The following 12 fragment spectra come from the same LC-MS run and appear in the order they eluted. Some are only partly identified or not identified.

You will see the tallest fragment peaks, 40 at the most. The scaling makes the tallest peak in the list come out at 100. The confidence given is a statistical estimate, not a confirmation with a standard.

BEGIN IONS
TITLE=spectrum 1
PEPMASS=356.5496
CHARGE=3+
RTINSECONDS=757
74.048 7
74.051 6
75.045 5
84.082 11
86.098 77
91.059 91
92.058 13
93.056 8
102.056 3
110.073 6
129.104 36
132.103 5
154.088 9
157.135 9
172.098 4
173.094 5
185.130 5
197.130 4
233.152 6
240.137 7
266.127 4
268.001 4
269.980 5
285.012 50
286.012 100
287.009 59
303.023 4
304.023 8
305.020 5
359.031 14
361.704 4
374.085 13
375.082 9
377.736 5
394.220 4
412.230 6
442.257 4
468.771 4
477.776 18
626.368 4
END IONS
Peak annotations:
132.103 → y(1)+
233.152 → y(2)+
626.368 → y(5)+
377.736 → y(6)++
477.776 → y(8)++
185.130 → b(2)+
468.771 → b(8)++
157.135 → a(2)+
394.220 → int KHQ
84.082 → immonium K-NH3
86.098 → immonium L/I
102.056 → immonium E
110.073 → immonium H
Top hit: LAEKHQKTL 99%
Molecular formula: C47H82N14O14; Calculated monoisotopic mass: 1066.6135 Da; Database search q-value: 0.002; Residues the ladder does not order: H5-K7

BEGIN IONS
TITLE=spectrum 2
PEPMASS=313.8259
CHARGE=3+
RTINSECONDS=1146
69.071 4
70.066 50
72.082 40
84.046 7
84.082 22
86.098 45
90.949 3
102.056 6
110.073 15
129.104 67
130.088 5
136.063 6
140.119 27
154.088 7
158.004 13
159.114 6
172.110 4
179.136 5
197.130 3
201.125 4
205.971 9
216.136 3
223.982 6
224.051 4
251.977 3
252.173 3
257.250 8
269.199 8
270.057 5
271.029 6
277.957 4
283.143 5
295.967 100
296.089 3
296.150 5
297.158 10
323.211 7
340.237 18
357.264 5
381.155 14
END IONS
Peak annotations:
381.155 → b(4)+
70.066 → immonium P
84.046 → immonium E-H2O
84.082 → immonium K-NH3
86.098 → immonium L/I
102.056 → immonium E
110.073 → immonium H
Top hit: HEGGPDSKL 60% or other 40%

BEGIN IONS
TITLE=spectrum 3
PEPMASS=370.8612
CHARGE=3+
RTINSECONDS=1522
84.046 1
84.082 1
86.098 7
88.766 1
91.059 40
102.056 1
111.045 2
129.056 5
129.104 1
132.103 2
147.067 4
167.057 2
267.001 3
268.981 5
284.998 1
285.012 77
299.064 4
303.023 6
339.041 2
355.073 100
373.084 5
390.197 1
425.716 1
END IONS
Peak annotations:
132.103 → y(1)+
390.197 → b(6)++
425.716 → b(7)++
84.046 → immonium E-H2O
86.098 → immonium L/I
102.056 → immonium E
Top hit: IEHRNEAEL 90%
Molecular formula: C46H75N15O17; Calculated monoisotopic mass: 1109.5465 Da; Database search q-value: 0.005; Protein: Vacuolar protein sorting-associated protein 16 homolog (VPS16, Q9H269); Residues the ladder does not order: I1-E6

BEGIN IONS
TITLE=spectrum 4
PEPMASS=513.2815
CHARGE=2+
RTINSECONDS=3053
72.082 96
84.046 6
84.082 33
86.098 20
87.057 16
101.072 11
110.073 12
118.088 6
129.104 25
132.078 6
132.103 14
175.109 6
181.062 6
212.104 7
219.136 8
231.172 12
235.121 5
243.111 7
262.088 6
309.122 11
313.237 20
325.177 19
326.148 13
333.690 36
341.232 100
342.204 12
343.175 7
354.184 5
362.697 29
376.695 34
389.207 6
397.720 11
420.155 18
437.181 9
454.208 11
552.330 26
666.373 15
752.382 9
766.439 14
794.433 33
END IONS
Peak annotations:
118.088 → y(1)+
175.109 → y(2)+
752.382 → b(6)+
376.695 → b(6)++
72.082 → immonium V
84.046 → immonium E-H2O
84.082 → immonium K-NH3
86.098 → immonium L/I
110.073 → immonium H
Top hit: KEM[Oxidation]LPHVGV 90%
Molecular formula: C45H76N12O13S; Calculated monoisotopic mass: 1024.5376 Da; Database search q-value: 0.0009; Protein: DNA-directed RNA polymerase II subunit RPB2 (POLR2B, P30876); Residues the ladder does not order: K1-H6

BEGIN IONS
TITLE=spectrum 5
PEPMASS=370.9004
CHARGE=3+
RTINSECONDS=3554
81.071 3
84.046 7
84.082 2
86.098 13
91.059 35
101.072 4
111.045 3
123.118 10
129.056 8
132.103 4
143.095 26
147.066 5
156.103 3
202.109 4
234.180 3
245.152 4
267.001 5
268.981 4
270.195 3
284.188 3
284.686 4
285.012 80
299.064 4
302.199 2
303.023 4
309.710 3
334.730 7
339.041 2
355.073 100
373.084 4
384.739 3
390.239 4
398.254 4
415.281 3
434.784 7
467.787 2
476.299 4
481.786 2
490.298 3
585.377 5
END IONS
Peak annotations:
132.103 → y(1)+
585.377 → y(5)+
270.195 → b(2)+
398.254 → b(3)+
390.239 → b(6)++
490.298 → b(8)++
284.188 → y(5)-H2O++
481.786 → b(8)-NH3++
84.046 → immonium Q-NH3
86.098 → immonium L/I
101.072 → immonium Q
Top hit: RLQQPRLSL 90%
Molecular formula: C48H87N17O13; Calculated monoisotopic mass: 1109.6669 Da; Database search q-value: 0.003; Protein: SLAIN motif-containing protein 2 (SLAIN2, Q9P270); Residues the ladder does not order: R1-L2, P5-R6, L7-S8

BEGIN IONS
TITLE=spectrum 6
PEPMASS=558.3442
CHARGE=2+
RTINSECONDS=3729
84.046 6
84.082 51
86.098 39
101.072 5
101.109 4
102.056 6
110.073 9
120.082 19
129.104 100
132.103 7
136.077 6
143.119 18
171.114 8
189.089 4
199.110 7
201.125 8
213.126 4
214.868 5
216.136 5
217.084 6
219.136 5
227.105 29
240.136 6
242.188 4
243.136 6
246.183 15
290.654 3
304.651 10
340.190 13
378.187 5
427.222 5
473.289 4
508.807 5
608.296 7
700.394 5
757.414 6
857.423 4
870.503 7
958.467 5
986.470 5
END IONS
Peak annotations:
246.183 → y(2)+
473.289 → y(8)++
171.114 → b(2)+
757.414 → b(7)+
870.503 → b(8)+
240.136 → b(3)-H2O+
143.119 → a(2)+
84.046 → immonium E-H2O
84.082 → immonium K-NH3
86.098 → immonium L/I
101.109 → immonium K
102.056 → immonium E
Top hit: GLSKEELLKV 90%
Molecular formula: C50H90N12O16; Calculated monoisotopic mass: 1114.6598 Da; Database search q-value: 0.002; Protein: Amino acid transporter heavy chain SLC3A2 (SLC3A2, P08195); Residues the ladder does not order: G1-L2, S3-L7, K9-V10

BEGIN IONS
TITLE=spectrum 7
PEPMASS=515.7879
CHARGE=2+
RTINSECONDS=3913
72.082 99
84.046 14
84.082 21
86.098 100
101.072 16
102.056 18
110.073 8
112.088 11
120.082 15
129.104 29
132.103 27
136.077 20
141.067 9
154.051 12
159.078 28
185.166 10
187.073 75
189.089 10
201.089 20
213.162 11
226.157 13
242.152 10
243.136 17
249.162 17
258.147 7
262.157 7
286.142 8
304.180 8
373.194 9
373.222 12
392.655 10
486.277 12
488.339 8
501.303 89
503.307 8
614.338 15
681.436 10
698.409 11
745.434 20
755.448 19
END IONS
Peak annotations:
132.103 → y(1)+
745.434 → y(6)+
373.222 → y(6)++
187.073 → b(2)+
286.142 → b(3)+
242.152 → y(2)-H2O+
243.136 → y(2)-NH3+
681.436 → y(6)-CH4SO+
159.078 → a(2)+
258.147 → a(3)+
226.157 → int PK
373.194 → int PKM[Oxidation]
486.277 → int PKM[Oxidation]I
614.338 → int PKM[Oxidation]IQ
72.082 → immonium V
84.046 → immonium E-H2O
84.082 → immonium K-NH3
86.098 → immonium L/I
101.072 → immonium Q
102.056 → immonium E
Top hit: GEVPKM[Oxidation]IQL 90%
Molecular formula: C45H79N11O14S; Calculated monoisotopic mass: 1029.5529 Da; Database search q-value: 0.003; Protein: Cilium assembly protein DZIP1 (DZIP1, Q86YF9); Residues the ladder does not order: G1-E2, P4-Q8

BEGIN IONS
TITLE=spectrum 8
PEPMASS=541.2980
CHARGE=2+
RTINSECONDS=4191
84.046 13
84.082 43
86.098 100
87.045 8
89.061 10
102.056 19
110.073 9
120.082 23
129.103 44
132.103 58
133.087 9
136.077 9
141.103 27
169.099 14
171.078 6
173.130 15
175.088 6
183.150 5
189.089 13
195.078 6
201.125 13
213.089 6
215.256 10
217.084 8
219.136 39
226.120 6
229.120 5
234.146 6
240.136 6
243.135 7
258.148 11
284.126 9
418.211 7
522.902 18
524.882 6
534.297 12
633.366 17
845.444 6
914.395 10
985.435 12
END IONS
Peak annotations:
132.103 → y(1)+
219.136 → y(2)+
258.148 → b(2)+
534.297 → b(4)+
633.366 → b(5)+
201.125 → y(2)-H2O+
240.136 → b(2)-H2O+
845.444 → b(7)-H2O+
171.078 → int TS-H2O
189.089 → int TS
229.120 → int VE
84.046 → immonium E-H2O
84.082 → immonium K-NH3
86.098 → immonium L/I
102.056 → immonium E
136.077 → immonium Y
Top hit: KEYLVETSL 99%
Molecular formula: C49H80N10O17; Calculated monoisotopic mass: 1080.5703 Da; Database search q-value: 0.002; Protein: Mesoderm induction early response protein 3 (MIER3, Q7Z3K6); Residues the ladder does not order: K1-E2, Y3-L4, E6-T7

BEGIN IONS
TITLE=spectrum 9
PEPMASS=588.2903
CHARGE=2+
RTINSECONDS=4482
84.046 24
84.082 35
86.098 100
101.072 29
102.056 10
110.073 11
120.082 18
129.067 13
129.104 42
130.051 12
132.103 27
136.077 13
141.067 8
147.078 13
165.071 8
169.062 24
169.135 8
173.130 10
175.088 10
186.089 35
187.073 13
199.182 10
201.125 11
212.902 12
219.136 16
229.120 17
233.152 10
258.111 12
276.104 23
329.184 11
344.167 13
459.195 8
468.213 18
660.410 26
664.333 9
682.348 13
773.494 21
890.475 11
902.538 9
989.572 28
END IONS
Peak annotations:
132.103 → y(1)+
219.136 → y(2)+
258.111 → b(2)+
682.348 → b(6)+
201.125 → y(2)-H2O+
329.184 → y(3)-H2O+
468.213 → b(4)-H2O+
664.333 → b(6)-H2O+
101.072 → a(1)+
344.167 → int PVM[Oxidation]
459.195 → int DPVM[Oxidation]
84.046 → immonium E-H2O
86.098 → immonium L/I
102.056 → immonium E
Top hit: QEIDPVM[Oxidation]QSL 90%
Molecular formula: C49H82N12O19S; Calculated monoisotopic mass: 1174.5540 Da; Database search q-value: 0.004; Residues the ladder does not order: Q1-E2, I3-V6, M7-Q8

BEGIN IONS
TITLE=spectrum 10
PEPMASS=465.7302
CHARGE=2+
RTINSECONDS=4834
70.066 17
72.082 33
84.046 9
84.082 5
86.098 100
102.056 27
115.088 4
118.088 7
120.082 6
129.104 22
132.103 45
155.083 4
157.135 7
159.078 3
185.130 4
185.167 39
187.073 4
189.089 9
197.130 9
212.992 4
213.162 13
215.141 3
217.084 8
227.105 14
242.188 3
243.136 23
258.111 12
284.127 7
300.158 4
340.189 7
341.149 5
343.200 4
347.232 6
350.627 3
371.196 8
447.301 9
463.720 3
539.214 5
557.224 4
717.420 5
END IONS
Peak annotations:
132.103 → y(1)+
217.084 → b(2)+
557.224 → b(6)+
243.136 → y(2)-H2O+
539.214 → b(6)-H2O+
189.089 → a(2)+
155.083 → int GP
159.078 → int EG-CO
187.073 → int EG
227.105 → int PE
284.127 → int GPE
340.189 → int PEL
341.149 → int EGGP
70.066 → immonium P
84.046 → immonium E-H2O
86.098 → immonium L/I
102.056 → immonium E
Top hit: SEGGPELEL 90%
Molecular formula: C39H63N9O17; Calculated monoisotopic mass: 929.4342 Da; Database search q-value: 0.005; Protein: Transcription factor 20 (TCF20, Q9UGU0); Residues the ladder does not order: S1-E2, G3-E6, L7-E8

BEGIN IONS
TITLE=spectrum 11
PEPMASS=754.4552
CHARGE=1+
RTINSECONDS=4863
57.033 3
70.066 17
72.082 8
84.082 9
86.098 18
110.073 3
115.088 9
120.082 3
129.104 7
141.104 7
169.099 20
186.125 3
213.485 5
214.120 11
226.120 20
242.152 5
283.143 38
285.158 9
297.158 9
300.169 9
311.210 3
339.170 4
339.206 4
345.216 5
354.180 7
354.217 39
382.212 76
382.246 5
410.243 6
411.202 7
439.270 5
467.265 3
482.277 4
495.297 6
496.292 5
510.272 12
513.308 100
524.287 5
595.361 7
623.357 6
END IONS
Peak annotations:
345.216 → y(4)+
513.308 → y(6)+
242.152 → b(3)+
339.206 → b(4)+
410.243 → b(5)+
467.265 → b(6)+
524.287 → b(7)+
623.357 → b(8)+
311.210 → a(4)+
382.246 → a(5)+
439.270 → a(6)+
496.292 → a(7)+
595.361 → a(8)+
214.120 → int GGV
226.120 → int PAG
283.143 → int PAGG
285.158 → int AGGV
382.212 → int PAGGV
70.066 → immonium P
72.082 → immonium V
86.098 → immonium L/I
Top hit: AGIPAGGVL 99%
Molecular formula: C34H59N9O10; Calculated monoisotopic mass: 753.4385 Da; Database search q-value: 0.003; Protein: Neutral amino acid transporter B(0) (SLC1A5, Q15758); Residues the ladder does not order: A1-I3

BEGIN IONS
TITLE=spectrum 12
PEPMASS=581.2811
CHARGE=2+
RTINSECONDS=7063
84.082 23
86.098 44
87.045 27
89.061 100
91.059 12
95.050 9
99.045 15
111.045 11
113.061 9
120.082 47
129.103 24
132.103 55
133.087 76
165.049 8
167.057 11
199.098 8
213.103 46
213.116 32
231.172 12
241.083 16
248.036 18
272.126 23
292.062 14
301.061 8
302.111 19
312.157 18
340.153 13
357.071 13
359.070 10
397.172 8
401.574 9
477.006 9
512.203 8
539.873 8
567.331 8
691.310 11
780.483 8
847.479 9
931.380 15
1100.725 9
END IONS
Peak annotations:
132.103 → y(1)+
231.172 → y(2)+
241.083 → b(2)+
340.153 → b(3)+
397.172 → b(4)+
512.203 → b(5)+
931.380 → b(9)+
312.157 → a(3)+
272.126 → int VGD
86.098 → immonium L/I
120.082 → immonium F
Top hit: [Gln->pyro-Glu]-QEVGDGTNFVL 99%
Molecular formula: C51H76N12O19; Calculated monoisotopic mass: 1160.5350 Da; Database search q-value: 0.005; Protein: T-complex protein 1 subunit theta (CCT8, P50990); Residues the ladder does not order: Q1-E2, G6-F9

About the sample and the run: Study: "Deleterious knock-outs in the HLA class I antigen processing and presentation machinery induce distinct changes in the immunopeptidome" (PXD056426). The sample under study is from Homo sapiens. Sample conditions: strain: HAP1; material: cultured cells; extract: HLA class I immunopeptides (W6/32 immunoprecipitation). Was there a digestion step? No, the peptides were measured without protease treatment. Run on Q Exactive HF, fragmented with HCD.